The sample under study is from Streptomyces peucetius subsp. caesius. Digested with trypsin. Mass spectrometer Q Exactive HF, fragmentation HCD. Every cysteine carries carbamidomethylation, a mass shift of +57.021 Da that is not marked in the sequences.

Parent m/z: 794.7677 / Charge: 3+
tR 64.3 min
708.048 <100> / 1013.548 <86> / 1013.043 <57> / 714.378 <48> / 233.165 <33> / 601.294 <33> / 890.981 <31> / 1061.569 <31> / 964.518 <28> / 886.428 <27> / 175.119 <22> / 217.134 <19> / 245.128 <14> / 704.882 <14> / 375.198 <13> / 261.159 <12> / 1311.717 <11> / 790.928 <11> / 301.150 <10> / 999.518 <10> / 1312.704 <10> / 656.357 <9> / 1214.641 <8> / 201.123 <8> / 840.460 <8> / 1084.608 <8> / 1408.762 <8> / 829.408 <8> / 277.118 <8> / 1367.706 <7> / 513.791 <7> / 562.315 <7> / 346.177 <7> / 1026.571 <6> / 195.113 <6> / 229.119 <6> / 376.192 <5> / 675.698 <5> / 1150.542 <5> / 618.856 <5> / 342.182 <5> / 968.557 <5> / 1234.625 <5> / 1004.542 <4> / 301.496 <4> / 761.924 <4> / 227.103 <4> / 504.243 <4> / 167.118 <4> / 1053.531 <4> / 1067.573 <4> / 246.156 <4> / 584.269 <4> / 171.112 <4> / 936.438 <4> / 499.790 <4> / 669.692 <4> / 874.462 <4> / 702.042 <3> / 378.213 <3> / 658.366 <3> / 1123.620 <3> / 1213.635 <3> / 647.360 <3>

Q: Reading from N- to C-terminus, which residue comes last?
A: Arginine, symbol R.

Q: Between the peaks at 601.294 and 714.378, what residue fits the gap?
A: The gap equals 113.084 and corresponds to leucine or isoleucine (L/I), which has a residue mass of 113.084.

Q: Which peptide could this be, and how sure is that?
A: FLPPFTVGRPSALLGDLPEAER, 0.99

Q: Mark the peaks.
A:
* 167.118 = int. PP-CO
* 171.112 = int. LG
* 175.119 = y1
* 195.113 = int. PP
* 201.123 = int. TV
* 217.134 = int. PF-CO
* 227.103 = int. PE
* 229.119 = int. DL
* 233.165 = a2
* 245.128 = int. PF
* 261.159 = b2
* 301.150 = y5 2+
* 342.182 = int. PPF
* 346.177 = int. PFT
* 375.198 = y3
* 504.243 = y4
* 584.269 = y5-NH3
* 601.294 = y5
* 658.366 = int. PFTVGR
* 675.698 = y19 3+
* 708.048 = y20 3+
* 714.378 = y6
* 790.928 = y15 2+
* 829.408 = y7
* 840.460 = y16 2+
* 886.428 = y8
* 890.981 = y17 2+
* 964.518 = y18 2+
* 999.518 = y9
* 1004.542 = b19 2+
* 1013.043 = y19 2+
* 1013.548 = y19 2+ isotope
* 1061.569 = y20 2+
* 1367.706 = y13